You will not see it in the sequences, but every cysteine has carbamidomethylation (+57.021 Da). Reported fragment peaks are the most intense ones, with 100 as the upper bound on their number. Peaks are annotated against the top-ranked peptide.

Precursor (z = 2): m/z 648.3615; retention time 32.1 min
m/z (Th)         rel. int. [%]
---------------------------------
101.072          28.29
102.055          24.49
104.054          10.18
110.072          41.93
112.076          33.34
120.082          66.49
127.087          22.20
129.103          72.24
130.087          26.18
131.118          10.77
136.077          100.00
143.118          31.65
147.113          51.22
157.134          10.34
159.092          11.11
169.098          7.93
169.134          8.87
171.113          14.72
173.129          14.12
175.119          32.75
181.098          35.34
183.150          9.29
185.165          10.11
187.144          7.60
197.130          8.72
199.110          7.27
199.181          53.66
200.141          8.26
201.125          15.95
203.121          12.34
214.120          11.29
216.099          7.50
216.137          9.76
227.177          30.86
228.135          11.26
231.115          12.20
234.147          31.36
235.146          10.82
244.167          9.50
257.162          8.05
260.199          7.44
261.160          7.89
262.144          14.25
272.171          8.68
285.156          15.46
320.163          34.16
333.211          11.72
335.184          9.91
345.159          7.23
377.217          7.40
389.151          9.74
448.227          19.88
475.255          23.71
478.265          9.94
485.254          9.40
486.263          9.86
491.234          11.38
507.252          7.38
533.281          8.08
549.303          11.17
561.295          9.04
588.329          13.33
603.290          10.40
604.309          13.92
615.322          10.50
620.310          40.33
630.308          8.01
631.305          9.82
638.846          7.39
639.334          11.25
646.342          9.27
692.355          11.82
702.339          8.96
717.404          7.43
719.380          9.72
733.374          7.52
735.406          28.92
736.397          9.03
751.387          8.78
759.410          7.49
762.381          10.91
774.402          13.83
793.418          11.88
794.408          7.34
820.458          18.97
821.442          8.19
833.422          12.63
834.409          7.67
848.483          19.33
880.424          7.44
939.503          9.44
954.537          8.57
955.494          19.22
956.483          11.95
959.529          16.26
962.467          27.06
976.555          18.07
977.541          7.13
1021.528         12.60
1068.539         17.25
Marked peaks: [(101.072, "Imm-Q"), (120.082, "Imm-F"), (129.103, "y1-H2O+"), (130.087, "y1-NH3+"), (136.077, "Imm-Y"), (147.113, "y1+"), (214.120, "internal GGV"), (228.135, "internal LGG"), (262.144, "y2+"), (320.163, "b2+"), (448.227, "b3+"), (475.255, "y5+"), (561.295, "b4+"), (588.329, "y6+"), (717.404, "y7-H2O+"), (735.406, "y7+"), (821.442, "b6+"), (848.483, "y8+"), (959.529, "y9-NH3+"), (976.555, "y9+")]
Best hit: [+27.9949]-YKQIFLGGVDK [50%]; or YK[+27.9949]QIFLGGVDK [40%]
Localization is not certain.

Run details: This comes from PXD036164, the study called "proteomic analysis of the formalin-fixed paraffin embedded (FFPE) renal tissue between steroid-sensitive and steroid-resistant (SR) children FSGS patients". This sample is of Homo sapiens origin. Experimental condition: material: kidney biopsy, formalin-fixed paraffin-embedded; clinical group: focal segmental glomerulosclerosis (children). For digestion, trypsin was used. The mass spectrometer used was Q Exactive HF, with HCD as the fragmentation method.